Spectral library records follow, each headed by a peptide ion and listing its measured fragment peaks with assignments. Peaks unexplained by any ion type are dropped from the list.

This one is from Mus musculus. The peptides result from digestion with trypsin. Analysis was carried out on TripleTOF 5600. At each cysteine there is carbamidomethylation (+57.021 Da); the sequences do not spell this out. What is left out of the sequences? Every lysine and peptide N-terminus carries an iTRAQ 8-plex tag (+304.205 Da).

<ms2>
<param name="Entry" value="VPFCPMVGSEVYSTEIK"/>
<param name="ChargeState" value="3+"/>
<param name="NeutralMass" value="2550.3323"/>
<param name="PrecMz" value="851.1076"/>
<mass>1192.627 1044.586 1036.534 881.533 808.424 794.481 693.434 675.427 633.246 564.393 451.324 404.274 376.280 274.100 256.091 136.072</mass>
<relInt>8 16 34 23 19 17 15 7 10 23 17 100 19 8 7 17</relInt>
<ann>"b8" "y6" "b6" "y5" "b4" "y4" "y3" "y3-H2O" "internal PFCPM" "y2" "y1" "b1" "a1" "internal GSE" "internal GSE-H2O" "Y immonium"</ann>
</ms2>
Reliability: 99%

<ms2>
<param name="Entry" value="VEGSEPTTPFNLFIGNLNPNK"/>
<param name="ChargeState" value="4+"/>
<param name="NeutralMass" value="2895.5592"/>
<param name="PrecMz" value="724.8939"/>
<mass>1105.561 1087.556 1004.510 986.499 806.416 788.410 778.421 776.466 677.370 662.410 659.355 649.380 619.321 590.356 565.354 548.339 533.311 505.321 472.254 451.326 404.276 376.281 375.203 359.170</mass>
<relInt>9 12 9 13 100 11 22 8 26 64 23 11 9 8 18 6 26 7 20 17 62 10 12 50</relInt>
<ann>"b8" "b8-H2O" "b7" "b7-H2O" "b5" "b5-H2O" "a5" "y4" "b4" "y3" "b4-H2O" "a4" "internal PFNLF" "b3" "y2" "y2-NH3" "b2" "a2" "internal PFNL" "y1" "b1" "a1" "internal FNL" "internal PFN"</ann>
</ms2>
Reliability: 99%

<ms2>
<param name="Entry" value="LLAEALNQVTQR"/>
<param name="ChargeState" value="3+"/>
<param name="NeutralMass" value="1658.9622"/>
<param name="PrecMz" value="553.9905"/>
<mass>929.498 802.485 745.394 728.370 631.357 602.420 531.375 503.286 418.292 404.224 390.295 342.177 305.209 286.151 175.120 102.055</mass>
<relInt>12 34 44 27 29 21 48 22 100 18 16 10 32 19 32 12</relInt>
<ann>"y8" "b5" "y6" "y6-NH3" "y5" "b3" "b2" "y4" "b1" "y3" "a1" "internal NQV" "whole tag" "y2-NH3" "y1" "E immonium"</ann>
</ms2>
Reliability: 99%